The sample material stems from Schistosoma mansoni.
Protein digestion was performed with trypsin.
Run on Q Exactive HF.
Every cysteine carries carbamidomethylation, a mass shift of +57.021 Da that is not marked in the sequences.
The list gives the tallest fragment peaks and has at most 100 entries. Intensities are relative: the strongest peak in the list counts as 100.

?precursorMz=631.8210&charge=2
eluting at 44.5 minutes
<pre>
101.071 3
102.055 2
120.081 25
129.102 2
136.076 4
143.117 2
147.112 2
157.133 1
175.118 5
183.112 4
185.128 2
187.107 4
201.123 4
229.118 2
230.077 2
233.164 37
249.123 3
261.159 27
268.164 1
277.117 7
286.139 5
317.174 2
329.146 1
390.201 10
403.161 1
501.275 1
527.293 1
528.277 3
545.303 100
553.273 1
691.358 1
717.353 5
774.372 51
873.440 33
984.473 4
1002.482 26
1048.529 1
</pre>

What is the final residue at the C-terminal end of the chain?
R, arginine.

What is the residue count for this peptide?
12 amino acid residues.

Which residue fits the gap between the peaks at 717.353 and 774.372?
Here the gap is 57.019, a match for glycine (G) with its residue mass of 57.021.

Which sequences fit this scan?
LFEVGGDPATTR, probability 0.99

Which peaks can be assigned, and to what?
102.06 is immonium E | 120.08 is immonium F | 175.12 is y1 | 201.12 is int. EV-CO | 229.12 is int. EV | 230.08 is int. GGD | 233.16 is a2 | 249.12 is int. FE-CO | 261.16 is b2 | 277.12 is int. FE | 286.14 is int. EVG | 329.15 is int. VGGD | 390.20 is b3 | 527.29 is y5-H2O | 528.28 is b5-H2O | 545.30 is y5 | 717.35 is y7 | 774.37 is y8 | 873.44 is y9 | 984.47 is y10-H2O | 1002.48 is y10

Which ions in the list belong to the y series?
y1, y5, y7, y8, y9 and y10.